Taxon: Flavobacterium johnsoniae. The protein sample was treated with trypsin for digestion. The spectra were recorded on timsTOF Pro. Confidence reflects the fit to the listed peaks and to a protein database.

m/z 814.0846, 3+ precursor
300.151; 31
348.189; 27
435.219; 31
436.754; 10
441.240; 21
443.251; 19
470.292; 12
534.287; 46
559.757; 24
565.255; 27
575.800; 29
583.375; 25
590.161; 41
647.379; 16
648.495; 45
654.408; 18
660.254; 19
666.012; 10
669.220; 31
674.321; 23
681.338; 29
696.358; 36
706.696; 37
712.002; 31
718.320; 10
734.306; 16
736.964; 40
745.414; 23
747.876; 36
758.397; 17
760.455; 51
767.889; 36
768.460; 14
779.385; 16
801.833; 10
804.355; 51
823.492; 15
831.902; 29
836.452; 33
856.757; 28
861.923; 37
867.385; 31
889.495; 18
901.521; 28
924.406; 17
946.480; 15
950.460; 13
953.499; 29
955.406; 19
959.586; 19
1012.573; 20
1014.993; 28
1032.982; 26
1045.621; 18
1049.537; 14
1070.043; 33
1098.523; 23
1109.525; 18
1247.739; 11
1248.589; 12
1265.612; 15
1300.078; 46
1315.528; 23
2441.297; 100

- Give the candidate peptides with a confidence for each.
  LKLDIANMLYDTC(+57.02)ELIVSNSK
Chance of being right: 99%

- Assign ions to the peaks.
  760.46 y7; 534.29 y5; 696.36 b12(2+); 435.22 y4; 831.90 b14-H2O(2+); 575.80 y10(2+); 348.19 y3; 583.38 b5; 1012.57 b9; 654.41 b6; 889.50 y8; 647.38 y6; 1265.61 y11; 768.46 b7; 1049.54 y9; 470.29 b4; 1248.59 y11-NH3